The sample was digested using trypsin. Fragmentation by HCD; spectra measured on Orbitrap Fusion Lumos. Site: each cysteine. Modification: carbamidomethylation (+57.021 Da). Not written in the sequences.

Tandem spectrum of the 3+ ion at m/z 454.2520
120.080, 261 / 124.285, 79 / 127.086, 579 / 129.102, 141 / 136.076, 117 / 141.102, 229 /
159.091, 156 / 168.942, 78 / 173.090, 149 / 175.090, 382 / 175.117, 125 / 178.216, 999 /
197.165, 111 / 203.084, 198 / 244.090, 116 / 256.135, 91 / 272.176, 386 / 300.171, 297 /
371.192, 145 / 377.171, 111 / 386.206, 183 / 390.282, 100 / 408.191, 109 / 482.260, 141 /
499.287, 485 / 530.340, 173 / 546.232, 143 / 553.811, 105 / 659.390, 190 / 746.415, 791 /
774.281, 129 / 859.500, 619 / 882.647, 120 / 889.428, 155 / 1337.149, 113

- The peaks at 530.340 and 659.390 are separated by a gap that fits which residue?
  The residue matching the gap of 129.050 is glutamate (E), residue mass 129.043.

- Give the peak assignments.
    746.415 y5
  859.500 y6
  175.090 a2
  203.084 b2
  659.390 y4
  530.340 y3
  159.091 imm(W)
  175.117 y1

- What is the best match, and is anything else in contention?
  - AMLWLSEK(+114.04)LR	0.99

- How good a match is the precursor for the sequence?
  Calculation gives m/z 454.2517, hence an error of +0.6 ppm.

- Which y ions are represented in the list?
  y1, y3, y4, y5 and y6.

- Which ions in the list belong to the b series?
  b2.